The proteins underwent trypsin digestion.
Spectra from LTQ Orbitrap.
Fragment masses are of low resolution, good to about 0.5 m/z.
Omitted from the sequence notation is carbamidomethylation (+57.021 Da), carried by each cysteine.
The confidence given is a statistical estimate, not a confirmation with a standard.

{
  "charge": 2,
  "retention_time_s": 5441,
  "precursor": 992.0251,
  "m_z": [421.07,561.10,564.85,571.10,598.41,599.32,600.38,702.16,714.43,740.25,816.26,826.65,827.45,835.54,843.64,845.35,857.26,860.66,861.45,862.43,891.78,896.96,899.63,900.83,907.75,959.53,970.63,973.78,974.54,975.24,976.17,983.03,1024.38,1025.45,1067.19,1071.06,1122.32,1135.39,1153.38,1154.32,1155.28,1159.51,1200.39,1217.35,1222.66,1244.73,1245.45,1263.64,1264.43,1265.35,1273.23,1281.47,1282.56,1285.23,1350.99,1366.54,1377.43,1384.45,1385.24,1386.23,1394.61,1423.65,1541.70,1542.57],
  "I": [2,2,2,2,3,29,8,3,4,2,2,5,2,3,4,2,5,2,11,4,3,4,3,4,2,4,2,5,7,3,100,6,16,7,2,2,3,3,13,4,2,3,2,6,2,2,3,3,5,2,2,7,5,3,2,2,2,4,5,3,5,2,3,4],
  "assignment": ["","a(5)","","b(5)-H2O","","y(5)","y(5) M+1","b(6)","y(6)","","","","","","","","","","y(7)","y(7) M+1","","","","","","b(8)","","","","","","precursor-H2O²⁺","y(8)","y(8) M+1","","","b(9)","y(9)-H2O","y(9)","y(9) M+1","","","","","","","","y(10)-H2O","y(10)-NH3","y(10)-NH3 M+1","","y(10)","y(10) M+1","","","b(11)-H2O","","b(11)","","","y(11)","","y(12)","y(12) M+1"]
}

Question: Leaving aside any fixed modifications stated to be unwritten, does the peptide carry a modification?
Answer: Yes, it has a heavy SILAC label on K15 and a heavy SILAC label on R16.

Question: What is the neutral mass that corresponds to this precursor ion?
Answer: The neutral mass is 1982.036 Da, from (m/z − 1.00728) × 2.

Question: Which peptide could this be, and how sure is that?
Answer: ALEQFLQEYFDGNLK(+6)R(+6)
Confidence: secure, 99%

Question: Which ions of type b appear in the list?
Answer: b6, b8, b9 and b11.

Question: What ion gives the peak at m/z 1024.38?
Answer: Peak m/z 1024.38 -> y(8): the last 8 residues (YFDGNLKR), charge 1+.

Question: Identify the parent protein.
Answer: Protein disulfide-isomerase A3 (Pdia3, P27773), residues 348 to 363.

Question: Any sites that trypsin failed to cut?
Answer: No missed sites.